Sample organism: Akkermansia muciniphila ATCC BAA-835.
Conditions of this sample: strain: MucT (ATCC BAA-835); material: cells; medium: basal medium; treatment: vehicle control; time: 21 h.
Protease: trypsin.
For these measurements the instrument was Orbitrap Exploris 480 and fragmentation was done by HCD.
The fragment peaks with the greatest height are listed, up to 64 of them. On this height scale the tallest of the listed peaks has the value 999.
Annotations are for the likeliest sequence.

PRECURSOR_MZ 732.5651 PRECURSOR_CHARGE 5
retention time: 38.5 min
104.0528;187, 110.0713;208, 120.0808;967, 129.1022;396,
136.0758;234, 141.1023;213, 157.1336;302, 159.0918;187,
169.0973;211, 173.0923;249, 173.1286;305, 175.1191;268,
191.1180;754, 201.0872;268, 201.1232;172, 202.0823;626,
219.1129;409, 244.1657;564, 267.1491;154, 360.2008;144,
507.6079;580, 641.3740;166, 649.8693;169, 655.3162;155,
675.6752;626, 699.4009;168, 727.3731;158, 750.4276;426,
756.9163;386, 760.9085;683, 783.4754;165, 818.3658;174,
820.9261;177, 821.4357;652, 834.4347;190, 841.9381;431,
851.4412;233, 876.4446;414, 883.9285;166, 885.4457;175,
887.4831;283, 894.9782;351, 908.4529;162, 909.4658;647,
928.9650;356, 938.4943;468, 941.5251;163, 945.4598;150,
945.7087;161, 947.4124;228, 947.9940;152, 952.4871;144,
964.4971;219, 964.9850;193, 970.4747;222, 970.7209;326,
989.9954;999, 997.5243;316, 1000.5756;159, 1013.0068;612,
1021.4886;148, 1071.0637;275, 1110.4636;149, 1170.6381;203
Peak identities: y1 = 175.1191 | y5 = 655.3162 | y5+++ = 219.1129 | y14++ = 841.9381 | y15++ = 885.4457 | y16++ = 928.9650 | y18++ = 1013.0068 | y18+++ = 675.6752 | b18++ = 945.4598 | y15-H2O++ = 876.4446 | a2 = 157.1336 | imm. M = 104.0528 | imm. H = 110.0713 | imm. F = 120.0808 | imm. Y = 136.0758
What it could be:
* ALGYMEKPCEIAQSIPASSPEDFNAKLLHDLDR (60%)
* another sequence or form (40%)
Precursor neutral mass: 3657.789 Da